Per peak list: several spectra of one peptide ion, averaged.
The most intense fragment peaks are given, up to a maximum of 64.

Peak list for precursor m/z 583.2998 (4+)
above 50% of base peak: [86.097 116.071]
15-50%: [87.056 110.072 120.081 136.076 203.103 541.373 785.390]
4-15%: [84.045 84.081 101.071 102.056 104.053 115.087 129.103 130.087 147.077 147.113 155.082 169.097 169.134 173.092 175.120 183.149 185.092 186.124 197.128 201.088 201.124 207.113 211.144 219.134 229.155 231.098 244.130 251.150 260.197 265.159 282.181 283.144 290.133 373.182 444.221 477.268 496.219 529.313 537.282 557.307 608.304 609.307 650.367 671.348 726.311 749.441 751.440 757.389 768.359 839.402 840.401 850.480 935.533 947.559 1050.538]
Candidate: TRDAINN(deam)VEAYFEQHPALLK [likely] / TRDAIN(deam)NVEAYFEQHPALLK [unlikely]
Same sequence; the site is what is uncertain.
Species: Escherichia coli
What each peak is, assuming the first: E-18 immonium (84.045), K-17 immonium (84.081), L/I immonium (86.097), N immonium (87.056), Q immonium (101.071), E immonium (102.056), H immonium (110.072), F immonium (120.081), y1-18 (129.103), y1-17 (130.087), Y immonium (136.076), y1 (147.113), y2 (260.197), int PAL (282.181), b3 (373.182), b4 (444.221), a5 (529.313), y5 (541.373), b5 (557.307), b6 (671.348), b7-18 (768.359), y8 (935.533)

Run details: The sample comes from Escherichia coli. Peptides were fragmented with HCD.